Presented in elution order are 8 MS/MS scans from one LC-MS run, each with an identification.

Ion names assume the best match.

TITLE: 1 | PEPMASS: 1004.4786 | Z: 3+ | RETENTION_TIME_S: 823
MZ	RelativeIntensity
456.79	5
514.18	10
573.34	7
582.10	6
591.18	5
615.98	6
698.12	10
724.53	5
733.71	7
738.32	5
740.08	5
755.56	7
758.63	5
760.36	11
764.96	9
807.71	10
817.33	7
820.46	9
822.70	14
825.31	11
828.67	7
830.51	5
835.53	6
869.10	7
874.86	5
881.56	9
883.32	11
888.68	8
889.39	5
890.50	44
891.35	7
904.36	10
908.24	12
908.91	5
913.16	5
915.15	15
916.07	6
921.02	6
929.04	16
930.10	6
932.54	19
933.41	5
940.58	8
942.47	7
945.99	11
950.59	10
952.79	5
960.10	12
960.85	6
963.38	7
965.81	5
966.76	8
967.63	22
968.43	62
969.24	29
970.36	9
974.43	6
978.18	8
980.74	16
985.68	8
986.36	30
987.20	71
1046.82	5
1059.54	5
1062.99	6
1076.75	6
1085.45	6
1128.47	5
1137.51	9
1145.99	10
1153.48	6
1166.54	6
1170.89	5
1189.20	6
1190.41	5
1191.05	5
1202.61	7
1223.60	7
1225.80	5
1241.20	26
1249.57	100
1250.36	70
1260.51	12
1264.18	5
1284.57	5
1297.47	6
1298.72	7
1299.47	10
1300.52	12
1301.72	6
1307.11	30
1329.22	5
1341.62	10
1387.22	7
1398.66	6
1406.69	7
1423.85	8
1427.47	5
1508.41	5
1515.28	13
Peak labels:
514.18 b6
698.12 y19³⁺
738.32 y7
807.71 b16²⁺
825.31 y8
883.32 y16²⁺
985.68 y28³⁺
1137.51 b22²⁺
1249.57 y23²⁺
1298.72 b25²⁺
1341.62 y25²⁺
1398.66 y13
Match: GSQGAIPPPDKAQHNDSEQTQSPPQPGSR
Confidence: 0.90
Competing matches: -
Order taken from the database: S2-G4, A5-I6, P7-D10, K11-Q13, H14-D16, S17-Q21, P23-Q25, P26-R29

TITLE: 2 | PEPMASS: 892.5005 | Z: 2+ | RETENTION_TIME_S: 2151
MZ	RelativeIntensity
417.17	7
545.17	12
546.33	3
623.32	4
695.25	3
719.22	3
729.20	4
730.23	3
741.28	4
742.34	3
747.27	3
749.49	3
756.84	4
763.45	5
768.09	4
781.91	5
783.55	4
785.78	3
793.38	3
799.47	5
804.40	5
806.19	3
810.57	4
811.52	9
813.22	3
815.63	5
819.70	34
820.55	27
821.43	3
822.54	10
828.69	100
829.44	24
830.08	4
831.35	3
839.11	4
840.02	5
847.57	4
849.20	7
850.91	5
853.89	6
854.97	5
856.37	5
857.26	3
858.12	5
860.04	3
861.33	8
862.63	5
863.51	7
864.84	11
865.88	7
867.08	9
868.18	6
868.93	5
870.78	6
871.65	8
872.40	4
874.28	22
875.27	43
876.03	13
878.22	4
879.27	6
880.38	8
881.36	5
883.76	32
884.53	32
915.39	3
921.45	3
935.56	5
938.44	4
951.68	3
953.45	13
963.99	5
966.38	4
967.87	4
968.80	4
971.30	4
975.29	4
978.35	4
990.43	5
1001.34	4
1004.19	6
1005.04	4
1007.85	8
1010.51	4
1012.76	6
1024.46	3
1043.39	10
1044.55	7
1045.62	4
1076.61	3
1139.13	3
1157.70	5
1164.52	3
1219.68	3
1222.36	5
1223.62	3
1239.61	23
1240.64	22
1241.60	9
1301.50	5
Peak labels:
417.17 y3
545.17 y4
546.33 y4 M+1
819.70 b14²⁺ or y14-H2O²⁺
828.69 y14²⁺
883.76 precursor-H2O²⁺
1239.61 b11
1240.64 b11 M+1
Match: QAVAQILPFRDQNRK
Confidence: 0.90
Competing matches: -
Order taken from the database: A2-D11, N13-K15

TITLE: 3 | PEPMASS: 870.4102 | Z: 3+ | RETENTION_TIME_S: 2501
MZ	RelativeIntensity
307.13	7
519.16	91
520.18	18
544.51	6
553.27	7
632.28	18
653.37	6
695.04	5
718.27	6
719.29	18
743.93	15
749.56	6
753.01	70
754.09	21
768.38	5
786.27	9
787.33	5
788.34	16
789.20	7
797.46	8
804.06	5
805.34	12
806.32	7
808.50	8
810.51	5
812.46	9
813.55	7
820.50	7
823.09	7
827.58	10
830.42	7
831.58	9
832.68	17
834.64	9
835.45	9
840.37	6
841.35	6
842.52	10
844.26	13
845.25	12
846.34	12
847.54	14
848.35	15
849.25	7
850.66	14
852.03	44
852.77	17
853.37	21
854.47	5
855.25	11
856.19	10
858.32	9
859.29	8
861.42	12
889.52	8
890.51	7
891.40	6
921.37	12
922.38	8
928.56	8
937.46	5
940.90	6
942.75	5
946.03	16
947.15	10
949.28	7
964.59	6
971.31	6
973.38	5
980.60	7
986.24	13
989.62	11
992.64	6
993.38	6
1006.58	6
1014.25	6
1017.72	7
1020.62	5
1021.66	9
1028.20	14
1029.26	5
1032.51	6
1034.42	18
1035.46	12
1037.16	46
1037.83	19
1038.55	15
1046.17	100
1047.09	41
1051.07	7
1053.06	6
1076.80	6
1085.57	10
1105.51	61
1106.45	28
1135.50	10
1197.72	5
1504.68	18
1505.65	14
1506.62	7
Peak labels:
307.13 y2
519.16 y4
520.18 y4 M+1
553.27 b12²⁺
632.28 y5
719.29 y6
743.93 y14-H2O²⁺
753.01 y14²⁺
788.34 y15²⁺ or b17²⁺
832.68 y25³⁺
889.52 b19²⁺
921.37 b10
922.38 b10 M+1
946.03 b20²⁺
989.62 b21²⁺
1034.42 y9 or b11
1037.16 b22-H2O²⁺
1046.17 b22²⁺
1085.57 b23-H2O²⁺
1105.51 b12
1106.45 b12 M+1
1135.50 y10
1197.72 y24²⁺
1504.68 y14
1505.65 y14 M+1
Match: NTGGKGGDYALAPGSQTSDLSLPDC(+57.02)K
Confidence: 0.99
Competing matches: -
Order taken from the database: G3-A10, L11-A12, P13-Q16, T17-D19, P23-D24, C25-K26

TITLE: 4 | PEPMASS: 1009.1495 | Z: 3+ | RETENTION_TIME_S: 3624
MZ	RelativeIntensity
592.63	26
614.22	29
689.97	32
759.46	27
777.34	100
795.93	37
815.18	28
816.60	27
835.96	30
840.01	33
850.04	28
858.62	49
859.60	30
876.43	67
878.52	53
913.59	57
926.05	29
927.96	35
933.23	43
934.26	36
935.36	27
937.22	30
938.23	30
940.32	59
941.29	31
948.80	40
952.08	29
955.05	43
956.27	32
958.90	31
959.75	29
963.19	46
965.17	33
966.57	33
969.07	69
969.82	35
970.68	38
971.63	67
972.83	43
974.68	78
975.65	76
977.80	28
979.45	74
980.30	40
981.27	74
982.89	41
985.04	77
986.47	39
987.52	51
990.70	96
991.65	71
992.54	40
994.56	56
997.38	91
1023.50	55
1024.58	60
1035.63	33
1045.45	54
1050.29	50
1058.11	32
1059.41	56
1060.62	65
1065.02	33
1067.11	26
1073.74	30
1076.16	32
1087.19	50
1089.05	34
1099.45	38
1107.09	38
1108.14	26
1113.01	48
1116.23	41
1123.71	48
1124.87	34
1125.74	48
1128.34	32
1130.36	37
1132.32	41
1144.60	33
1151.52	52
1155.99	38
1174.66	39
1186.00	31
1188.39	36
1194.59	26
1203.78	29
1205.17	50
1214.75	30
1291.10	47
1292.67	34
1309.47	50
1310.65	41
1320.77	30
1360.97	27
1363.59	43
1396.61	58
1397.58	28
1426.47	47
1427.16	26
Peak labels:
777.34 y6
815.18 b15²⁺
850.04 b16-H2O²⁺
876.43 y7
1023.50 y8
1151.52 y9
1205.17 b22²⁺
1214.75 y21²⁺
1396.61 y12
1397.58 y12 M+1
Match: KAETPASVEETEEDLSGTQFVC(+57.02)ETVIR
Confidence: 0.90
Competing matches: -
Order taken from the database: K1-A6, S7-L15, S16-T18, E23-R27

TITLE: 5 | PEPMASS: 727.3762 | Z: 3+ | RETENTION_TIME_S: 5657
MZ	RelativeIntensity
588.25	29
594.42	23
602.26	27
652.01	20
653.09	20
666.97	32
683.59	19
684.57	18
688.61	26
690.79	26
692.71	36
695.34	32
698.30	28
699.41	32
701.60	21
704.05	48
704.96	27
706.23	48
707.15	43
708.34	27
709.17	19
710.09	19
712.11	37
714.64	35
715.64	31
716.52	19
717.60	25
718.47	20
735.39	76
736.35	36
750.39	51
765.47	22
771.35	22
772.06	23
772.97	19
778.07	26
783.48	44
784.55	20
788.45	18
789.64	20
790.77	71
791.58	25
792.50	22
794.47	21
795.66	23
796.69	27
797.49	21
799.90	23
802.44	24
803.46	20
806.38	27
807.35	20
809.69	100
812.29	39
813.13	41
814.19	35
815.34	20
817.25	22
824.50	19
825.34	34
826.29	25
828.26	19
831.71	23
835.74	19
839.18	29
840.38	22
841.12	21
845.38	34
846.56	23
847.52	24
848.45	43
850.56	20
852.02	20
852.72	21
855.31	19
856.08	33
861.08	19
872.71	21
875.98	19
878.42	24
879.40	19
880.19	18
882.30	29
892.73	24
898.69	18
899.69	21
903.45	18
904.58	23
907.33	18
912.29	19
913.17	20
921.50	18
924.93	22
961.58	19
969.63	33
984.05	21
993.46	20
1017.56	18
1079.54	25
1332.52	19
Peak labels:
588.25 y5
594.42 y10²⁺
602.26 b7
652.01 y11²⁺
666.97 b13²⁺
735.39 y6
736.35 y6 M+1
825.34 y14²⁺
845.38 b16-H2O²⁺
848.45 y7
878.42 b9
961.58 y8
993.46 b10
1017.56 b19²⁺
1332.52 b13
Match: DSGGTLAYLDPELLFDVNLK
Confidence: 0.99
Competing matches: -
Order taken from the database: D1-L6, Y8-L9, P11-E12, D16-L19

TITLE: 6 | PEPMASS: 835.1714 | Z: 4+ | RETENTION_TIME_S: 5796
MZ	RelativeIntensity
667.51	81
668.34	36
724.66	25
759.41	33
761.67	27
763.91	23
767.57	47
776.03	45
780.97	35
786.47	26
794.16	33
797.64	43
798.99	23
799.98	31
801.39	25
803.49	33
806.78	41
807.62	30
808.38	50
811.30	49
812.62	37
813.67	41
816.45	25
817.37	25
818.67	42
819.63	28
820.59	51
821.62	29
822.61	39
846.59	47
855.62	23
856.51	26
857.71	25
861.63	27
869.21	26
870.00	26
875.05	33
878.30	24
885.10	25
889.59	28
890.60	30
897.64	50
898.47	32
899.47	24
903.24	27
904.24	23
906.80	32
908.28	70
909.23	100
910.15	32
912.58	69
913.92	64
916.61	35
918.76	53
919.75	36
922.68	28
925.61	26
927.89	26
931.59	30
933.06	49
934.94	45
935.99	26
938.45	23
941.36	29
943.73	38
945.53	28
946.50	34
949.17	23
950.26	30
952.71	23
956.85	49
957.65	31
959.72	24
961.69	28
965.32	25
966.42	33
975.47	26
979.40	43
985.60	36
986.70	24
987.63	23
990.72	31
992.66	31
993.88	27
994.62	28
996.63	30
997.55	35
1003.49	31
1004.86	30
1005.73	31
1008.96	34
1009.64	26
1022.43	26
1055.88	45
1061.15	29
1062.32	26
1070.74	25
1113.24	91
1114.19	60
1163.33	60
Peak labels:
846.59 y6
856.51 b9
903.24 b18²⁺
946.50 b19²⁺
961.69 y15²⁺
1055.88 y17²⁺
1113.24 y18²⁺
Match: EGALDLSGLSAVDTSQLFSIPKDFWEQEVR
Confidence: 0.90
Competing matches: -
Order taken from the database: E1-L9, S10-V12, T14-S15, Q16-F18, I20-F24, W25-R30

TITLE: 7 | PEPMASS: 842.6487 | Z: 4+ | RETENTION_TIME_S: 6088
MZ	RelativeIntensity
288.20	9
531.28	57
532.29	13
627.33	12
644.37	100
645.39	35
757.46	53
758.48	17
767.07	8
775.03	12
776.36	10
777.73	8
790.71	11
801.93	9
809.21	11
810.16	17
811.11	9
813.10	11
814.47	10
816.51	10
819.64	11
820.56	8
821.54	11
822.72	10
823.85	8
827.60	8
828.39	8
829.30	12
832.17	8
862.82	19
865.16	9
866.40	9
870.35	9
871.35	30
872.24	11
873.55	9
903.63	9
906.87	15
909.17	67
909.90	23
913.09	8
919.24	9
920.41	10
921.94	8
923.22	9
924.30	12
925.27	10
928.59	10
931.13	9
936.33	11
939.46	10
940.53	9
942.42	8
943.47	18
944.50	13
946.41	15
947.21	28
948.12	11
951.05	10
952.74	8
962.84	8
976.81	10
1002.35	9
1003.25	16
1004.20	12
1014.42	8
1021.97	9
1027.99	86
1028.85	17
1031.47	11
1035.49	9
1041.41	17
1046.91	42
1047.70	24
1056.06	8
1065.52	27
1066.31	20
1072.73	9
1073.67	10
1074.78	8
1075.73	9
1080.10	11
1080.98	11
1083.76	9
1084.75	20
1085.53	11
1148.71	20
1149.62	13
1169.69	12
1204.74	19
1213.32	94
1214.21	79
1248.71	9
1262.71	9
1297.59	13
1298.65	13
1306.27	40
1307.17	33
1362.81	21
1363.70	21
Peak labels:
288.20 y2
531.28 y4
532.29 y4 M+1
644.37 y5
645.39 y5 M+1
757.46 y6
758.48 y6 M+1
810.16 b14²⁺
909.90 b16²⁺
939.46 y15²⁺
943.47 y7
944.50 y7 M+1
1002.35 b18²⁺
1014.42 b9-NH3
1031.47 b9
1046.91 y26³⁺
1072.73 y8
1148.71 b20²⁺
1213.32 b21²⁺
1306.27 b22²⁺
1362.81 b23²⁺
Match: MVSDINNAWGC(+57.02)LEQAEKGYEEWLLNEIR
Confidence: 0.99
Competing matches: -
Order taken from the database: M1-V2, S3-W9, G10-E13, A15-E16, K17-G18, Y19-E20, N25-E26, I27-R28

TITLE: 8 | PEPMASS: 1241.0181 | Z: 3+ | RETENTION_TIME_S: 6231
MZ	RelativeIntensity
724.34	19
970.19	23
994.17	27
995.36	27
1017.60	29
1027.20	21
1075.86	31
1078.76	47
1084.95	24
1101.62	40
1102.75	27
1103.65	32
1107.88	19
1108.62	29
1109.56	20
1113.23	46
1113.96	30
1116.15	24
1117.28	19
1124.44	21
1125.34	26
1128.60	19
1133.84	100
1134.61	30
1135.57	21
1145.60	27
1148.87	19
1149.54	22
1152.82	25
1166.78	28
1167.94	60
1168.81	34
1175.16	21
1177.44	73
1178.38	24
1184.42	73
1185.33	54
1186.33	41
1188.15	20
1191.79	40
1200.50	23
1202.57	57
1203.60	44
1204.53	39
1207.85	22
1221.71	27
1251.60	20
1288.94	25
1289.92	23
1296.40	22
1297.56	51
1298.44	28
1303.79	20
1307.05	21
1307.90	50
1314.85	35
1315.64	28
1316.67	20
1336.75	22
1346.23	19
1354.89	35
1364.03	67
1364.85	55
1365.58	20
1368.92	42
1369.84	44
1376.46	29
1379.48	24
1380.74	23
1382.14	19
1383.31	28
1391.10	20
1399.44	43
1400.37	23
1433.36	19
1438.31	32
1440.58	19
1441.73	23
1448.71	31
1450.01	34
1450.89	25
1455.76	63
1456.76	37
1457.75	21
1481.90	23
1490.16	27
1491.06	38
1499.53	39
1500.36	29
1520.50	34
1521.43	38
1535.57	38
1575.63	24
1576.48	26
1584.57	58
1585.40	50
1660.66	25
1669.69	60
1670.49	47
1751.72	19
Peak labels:
724.34 y7
970.19 b18²⁺
995.36 y10
1101.62 b11
1102.75 b11 M+1
1108.62 y11
1109.56 y11 M+1
1133.84 b21²⁺
1177.44 b22²⁺
1202.57 b12
1203.60 b12 M+1
1221.71 y12
1307.05 b24²⁺
1364.03 b25²⁺
1368.92 y13
1369.84 y13 M+1
1399.44 b26²⁺
1450.01 b27²⁺
1455.76 y14
1456.76 y14 M+1
1499.53 b28²⁺
1584.57 b30²⁺
1669.69 b32²⁺ or y16
Match: GKPQISTSSSQTPLLQWVLTLSFLLATVAVGIYAM
Confidence: 0.90
Competing matches: -
Order taken from the database: G1-Q11, P13-V18, L19-L21, A29-V30, G31-M35

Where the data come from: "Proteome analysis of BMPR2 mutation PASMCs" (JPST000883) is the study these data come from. In terms of species, the sample is from Mus musculus. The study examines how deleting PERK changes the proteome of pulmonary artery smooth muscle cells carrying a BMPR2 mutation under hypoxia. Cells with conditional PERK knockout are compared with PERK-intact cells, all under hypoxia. Experimental condition: material: pulmonary artery smooth muscle cells; treatment: hypoxia. Digestion was done with trypsin. Spectra from Orbitrap Fusion ETD. Fragment masses are of low resolution, good to about 0.5 m/z.